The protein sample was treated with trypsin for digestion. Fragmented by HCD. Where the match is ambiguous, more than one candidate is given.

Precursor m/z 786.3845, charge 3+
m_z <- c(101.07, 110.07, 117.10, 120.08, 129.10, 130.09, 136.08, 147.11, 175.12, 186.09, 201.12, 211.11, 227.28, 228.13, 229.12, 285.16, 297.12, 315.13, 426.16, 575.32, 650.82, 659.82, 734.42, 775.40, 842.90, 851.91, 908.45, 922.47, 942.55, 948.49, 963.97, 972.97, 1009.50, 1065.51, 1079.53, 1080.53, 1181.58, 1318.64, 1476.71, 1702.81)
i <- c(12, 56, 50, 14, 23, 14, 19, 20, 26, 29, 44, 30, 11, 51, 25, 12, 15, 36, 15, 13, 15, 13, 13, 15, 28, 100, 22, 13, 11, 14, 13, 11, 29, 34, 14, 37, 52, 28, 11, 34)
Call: VQGQELPESAHTASFAEIESAR (prob. 0.99)
Formula: C100H157N29O37
Bonds covered: 14 of 21
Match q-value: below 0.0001
Measured neutral mass: 2356.132 Da
Stretches of unproven order: V1-Q2, P7-E8, S9-A10, A16-E17, I18-A21
Fragment matches: 175.12 is y1 +R; 575.32 is y5; 775.40 is y7 +AE; 922.47 is y8 +F; 1009.50 is y9 +S; 1080.53 is y10 +A; 1181.58 is y11 +T; 1318.64 is y12 +H; 659.82 is y12++; 1476.71 is y14 +SA; 1702.81 is y16 +PE; 851.91 is y16++; 908.45 is y17++ +L; 972.97 is y18++ +E; 1065.51 is y20++ +GQ; 228.13 is b2 +VQ; 285.16 is b3 +G; 650.82 is y12-H2O++; 842.90 is y16-H2O++; 963.97 is y18-H2O++; 211.11 is b2-NH3; 186.09 is internal QG; 297.12 is internal GQE-H2O; 315.13 is internal GQE; 101.07 is imm. Q; 110.07 is imm. H; 120.08 is imm. F